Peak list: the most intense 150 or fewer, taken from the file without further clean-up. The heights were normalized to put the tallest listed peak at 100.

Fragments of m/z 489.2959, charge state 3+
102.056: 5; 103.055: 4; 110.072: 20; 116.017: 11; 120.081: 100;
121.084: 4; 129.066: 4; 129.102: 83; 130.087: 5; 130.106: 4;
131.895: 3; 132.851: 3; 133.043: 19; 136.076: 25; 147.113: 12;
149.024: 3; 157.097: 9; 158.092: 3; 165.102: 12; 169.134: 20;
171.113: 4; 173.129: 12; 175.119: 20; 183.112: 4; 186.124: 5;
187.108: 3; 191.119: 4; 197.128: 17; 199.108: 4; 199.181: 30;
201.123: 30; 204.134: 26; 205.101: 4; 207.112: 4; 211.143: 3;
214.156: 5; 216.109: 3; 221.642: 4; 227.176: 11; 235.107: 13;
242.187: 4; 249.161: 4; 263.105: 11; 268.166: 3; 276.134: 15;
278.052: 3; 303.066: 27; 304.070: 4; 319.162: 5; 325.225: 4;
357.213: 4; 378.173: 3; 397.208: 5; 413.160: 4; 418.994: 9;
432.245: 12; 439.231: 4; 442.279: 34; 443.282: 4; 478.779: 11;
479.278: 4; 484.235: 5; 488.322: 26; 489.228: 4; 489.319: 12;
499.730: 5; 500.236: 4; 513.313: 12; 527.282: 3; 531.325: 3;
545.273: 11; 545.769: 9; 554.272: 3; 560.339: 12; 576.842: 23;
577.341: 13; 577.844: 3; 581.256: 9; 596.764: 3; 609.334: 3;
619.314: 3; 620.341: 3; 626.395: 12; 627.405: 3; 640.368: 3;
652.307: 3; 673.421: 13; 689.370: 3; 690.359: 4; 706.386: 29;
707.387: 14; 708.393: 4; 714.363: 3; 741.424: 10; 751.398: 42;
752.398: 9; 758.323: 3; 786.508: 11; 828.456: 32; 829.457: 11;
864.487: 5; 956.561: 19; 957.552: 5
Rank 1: ISIPVKSDIAPVAR
Certainty: 99%
Backbone bonds with an ion: 9 of 13; From protein: Alpha-2-macroglobulin (A2M, P01023); Protein positions: 526-539; Neutral mass: 1464.866 Da; Peptide ends: one end was not made by the enzyme
Annotation: 158.092 [y1-NH3], 173.129 [a2], 175.119 [y1], 183.112 [b2-H2O], 201.123 [b2], 221.642 [y4²⁺], 268.166 [int(APV)], 325.225 [int(PVK)], 397.208 [int(DIAP)], 442.279 [y4], 443.282 [y4+i], 478.779 [y9²⁺], 479.278 [y9²⁺+i], 513.313 [y5], 527.282 [int(PVKSD)], 576.842 [y11²⁺], 577.341 [y11²⁺+i], 577.844 [y11²⁺+2i], 626.395 [y6], 640.368 [int(PVKSDI)], 741.424 [y7], 828.456 [y8], 829.457 [y8+i], 956.561 [y9]

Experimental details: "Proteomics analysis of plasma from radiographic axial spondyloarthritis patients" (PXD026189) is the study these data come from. Species: Homo sapiens. Sample details: material: depleted plasma; time: baseline; treatment: none (pre-treatment); clinical group: axial spondyloarthritis, non-responder. Proteins were cut into peptides with trypsin. The data come from Q Exactive HF.